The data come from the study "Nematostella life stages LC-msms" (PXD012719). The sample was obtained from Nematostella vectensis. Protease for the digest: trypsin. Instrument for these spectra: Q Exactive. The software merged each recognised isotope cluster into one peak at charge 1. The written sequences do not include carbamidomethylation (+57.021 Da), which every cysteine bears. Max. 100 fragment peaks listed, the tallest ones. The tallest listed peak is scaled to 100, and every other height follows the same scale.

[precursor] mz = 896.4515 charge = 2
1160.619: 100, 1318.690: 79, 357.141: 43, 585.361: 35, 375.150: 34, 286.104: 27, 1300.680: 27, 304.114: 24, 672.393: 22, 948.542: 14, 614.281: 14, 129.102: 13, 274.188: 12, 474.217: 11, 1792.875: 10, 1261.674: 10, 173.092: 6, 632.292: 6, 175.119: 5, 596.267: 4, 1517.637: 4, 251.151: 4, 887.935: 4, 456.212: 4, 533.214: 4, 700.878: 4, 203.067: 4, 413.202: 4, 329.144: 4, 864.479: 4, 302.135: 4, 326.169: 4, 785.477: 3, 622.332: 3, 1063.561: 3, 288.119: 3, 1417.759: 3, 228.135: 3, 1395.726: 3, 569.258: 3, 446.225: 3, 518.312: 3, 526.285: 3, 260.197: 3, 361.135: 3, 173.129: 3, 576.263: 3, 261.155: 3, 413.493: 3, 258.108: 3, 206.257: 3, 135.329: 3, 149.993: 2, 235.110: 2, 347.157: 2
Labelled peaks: 129.102 [y(1)-H2O]; 173.092 [int TA]; 203.067 [b(2)]; 228.135 [int AVG]; 260.197 [y(2)]; 286.104 [b(3)-H2O]; 288.119 [int DTA]; 304.114 [b(3)]; 326.169 [int PEV]; 347.157 [a(4)]; 357.141 [b(4)-H2O]; 375.150 [b(4)]; 413.202 [int SPEV]; 446.225 [a(5)]; 456.212 [b(5)-H2O]; 474.217 [b(5)]; 576.263 [int PDYIS]; 585.361 [y(5)]; 614.281 [b(7)-H2O]; 622.332 [y(11)-H2O++]; 632.292 [b(7)]; 672.393 [y(6)]; 785.477 [y(7)]; 887.935 [precursor-NH3++]; 948.542 [y(8)]; 1063.561 [y(9)]; 1160.619 [y(10)]; 1261.674 [y(11)]; 1300.680 [y(12)-H2O]; 1318.690 [y(12)]; 1417.759 [y(13)]
Possible sequences:
1. SDTAVGTPDYISPEVLK, 99%
Modified residues: none; Formula: C79H126N18O29; Calculated monoisotopic mass: 1790.8938 Da; Error: -3.0 ppm; Bonds covered: 12 of 16; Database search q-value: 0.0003; Protein match: non-specific serine/threonine protein kinase (NEMVEDRAFT_v1g10896, A7SW88); Protein positions: 222-238; Residues whose order the peaks leave open: S1-D2, P13-V15, L16-K17